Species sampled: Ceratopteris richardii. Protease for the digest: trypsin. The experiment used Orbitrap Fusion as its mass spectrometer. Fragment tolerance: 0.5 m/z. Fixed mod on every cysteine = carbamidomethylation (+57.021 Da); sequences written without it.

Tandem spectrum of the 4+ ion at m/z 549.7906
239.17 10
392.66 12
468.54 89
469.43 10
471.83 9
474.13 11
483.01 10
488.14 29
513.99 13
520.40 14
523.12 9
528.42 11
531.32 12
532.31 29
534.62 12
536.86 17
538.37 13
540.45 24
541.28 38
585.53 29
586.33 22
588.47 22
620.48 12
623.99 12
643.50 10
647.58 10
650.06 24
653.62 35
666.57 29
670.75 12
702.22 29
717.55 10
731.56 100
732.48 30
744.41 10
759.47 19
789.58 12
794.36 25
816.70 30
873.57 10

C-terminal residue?
Arginine, written R.

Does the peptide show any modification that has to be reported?
No, there is none to report.

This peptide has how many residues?
The peptide has 19 residues.

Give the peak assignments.
- 474.13: y3
- 588.47: y9²⁺
- 666.57: y11²⁺
- 702.22: y12²⁺
- 468.54: y12³⁺
- 759.47: y13²⁺
- 816.70: y14²⁺
- 620.48: y16³⁺
- 653.62: y17³⁺
- 239.17: b2
- 794.36: b7

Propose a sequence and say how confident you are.
* THVNINDAGVHQLVSHWLR: 0.99